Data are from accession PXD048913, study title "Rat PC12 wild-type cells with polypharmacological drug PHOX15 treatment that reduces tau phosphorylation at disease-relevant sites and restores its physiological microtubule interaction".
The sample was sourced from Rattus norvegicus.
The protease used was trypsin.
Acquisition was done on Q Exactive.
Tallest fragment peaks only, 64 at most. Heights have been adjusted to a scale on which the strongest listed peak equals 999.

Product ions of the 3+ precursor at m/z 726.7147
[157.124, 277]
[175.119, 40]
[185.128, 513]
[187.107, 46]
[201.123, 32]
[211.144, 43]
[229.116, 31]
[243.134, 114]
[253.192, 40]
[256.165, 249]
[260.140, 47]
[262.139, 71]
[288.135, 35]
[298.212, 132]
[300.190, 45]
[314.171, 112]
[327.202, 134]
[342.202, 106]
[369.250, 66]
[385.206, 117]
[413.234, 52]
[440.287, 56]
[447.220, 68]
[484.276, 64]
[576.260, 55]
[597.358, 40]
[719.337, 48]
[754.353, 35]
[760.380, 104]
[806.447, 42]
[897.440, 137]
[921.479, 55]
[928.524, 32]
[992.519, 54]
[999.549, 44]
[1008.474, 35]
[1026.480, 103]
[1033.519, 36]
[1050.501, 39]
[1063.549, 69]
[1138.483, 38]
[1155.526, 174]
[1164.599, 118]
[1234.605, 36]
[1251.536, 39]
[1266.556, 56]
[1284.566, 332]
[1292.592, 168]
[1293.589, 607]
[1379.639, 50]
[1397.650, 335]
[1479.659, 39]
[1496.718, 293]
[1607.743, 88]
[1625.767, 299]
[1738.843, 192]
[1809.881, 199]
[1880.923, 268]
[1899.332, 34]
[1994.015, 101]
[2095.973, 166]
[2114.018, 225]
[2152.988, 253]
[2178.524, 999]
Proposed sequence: IAIAALEVLEEEHLAENADK - 0.99
Chemical formula: C95H156N24O34
Mass error: +0.3 ppm
Intensity explained: 54%
Cleavages seen: 15 of 19
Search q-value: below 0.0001
Species: Rattus norvegicus
Residues whose order the peaks leave open: I1-A2, L14-A15, N17-A18, D19-K20
What each peak is: 262.139: y2 | 447.220: y4 | 576.260: y5 | 760.380: y7 | 897.440: y8 | 1026.480: y9 | 1155.526: y10 | 1284.566: y11 | 1397.650: y12 | 1496.718: y13 | 1625.767: y14 | 1738.843: y15 | 1809.881: y16 | 1880.923: y17 | 1994.015: y18 | 185.128: b2 | 298.212: b3 | 369.250: b4 | 440.287: b5 | 1008.474: y9-H2O | 1266.556: y11-H2O | 1379.639: y12-H2O | 1607.743: y14-H2O | 201.123: internal-EV-CO | 229.116: internal-EV | 243.134: internal-LE | 256.165: internal-AIA | 314.171: internal-ALE | 327.202: internal-AIAA | 342.202: internal-LEV | 385.206: internal-AALE